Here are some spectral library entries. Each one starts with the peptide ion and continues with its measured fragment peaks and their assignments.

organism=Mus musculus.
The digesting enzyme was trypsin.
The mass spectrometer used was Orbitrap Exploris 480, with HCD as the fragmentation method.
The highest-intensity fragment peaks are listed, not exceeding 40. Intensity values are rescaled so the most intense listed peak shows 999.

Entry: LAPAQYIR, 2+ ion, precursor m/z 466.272
101.071 139 Imm-Q
102.055 172
110.062 79
110.072 236
115.087 83
120.081 476
129.102 437
130.086 132
136.076 129 Imm-Y
141.103 339 int. AP-CO
147.112 174
157.134 274 a2
169.097 236 int. AP
169.134 164
175.119 344 y1
181.520 81
185.130 182 b2
197.129 90
217.082 151
245.077 263
275.206 103
288.205 91 y2
297.156 126 int. PAQ
374.210 752 y6^2
394.280 123
428.172 77
444.568 79
451.269 177 y3
473.281 125
474.286 150
489.345 127
549.168 91
572.352 201
573.356 228
574.367 94
579.323 528 y4
622.322 129
650.360 939 y5
686.436 213
747.414 999 y6
How sure: 99%

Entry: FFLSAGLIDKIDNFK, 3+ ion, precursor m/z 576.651
159.076 89 int. SA
173.129 110 int. LS-CO
195.077 127
201.123 91 int. LS
216.098 151 int. SAG
230.115 144
233.166 183
237.124 97
267.149 999 a2
267.181 90
294.183 85 y2
295.144 293 b2
301.188 113
329.182 200 int. LSAG
355.071 98
355.207 90
408.227 138 b3
442.265 115
523.253 160 y4
553.815 81
581.829 150 y10^2
585.300 210
617.350 98 y11^2
636.339 113 y5
660.861 372 b12^2
709.366 201 b13-NH3^2
714.476 103
717.404 184 y13^2
748.369 155
752.390 87
764.425 163 y6
780.394 268
849.411 149
879.460 524 y7
924.620 475
992.537 284 y8
1162.644 163 y10
1164.618 86
1233.681 95 y11
1320.738 89 b12
How sure: 99%

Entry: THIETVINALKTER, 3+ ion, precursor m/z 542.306
169.133 304
173.130 88
175.119 123 y1
185.164 605
195.089 115
197.129 147
199.108 199
201.123 81
213.160 190
215.139 125
227.103 258
239.114 244 b2
367.712 91
376.721 119
405.210 135 y3
427.243 115
436.247 544
436.743 590
444.750 351
493.278 880
498.323 108
514.350 155
524.339 158
533.299 296 y4
637.363 90 y11^2
639.346 198
640.341 82
645.398 138
646.386 199 y5
662.399 144
663.353 136 b6-H2O
717.417 101 y6
752.428 105
753.432 120 y13-H2O^2
775.422 83
792.443 104
831.469 217 y7
871.485 337
888.490 999
944.558 125 y8
How sure: 99%

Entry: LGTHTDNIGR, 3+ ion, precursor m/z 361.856
115.830 162
129.102 368
130.978 169
175.119 568 y1
232.140 248 y2
246.156 999
250.085 154
397.700 526 y7-H2O^2
406.706 491 y7^2
446.210 261
459.271 178 y4
477.224 176 y9-NH3^2
485.742 181 y9^2
574.294 337 y5
675.344 793 y6
676.339 318
710.267 156
How sure: 99%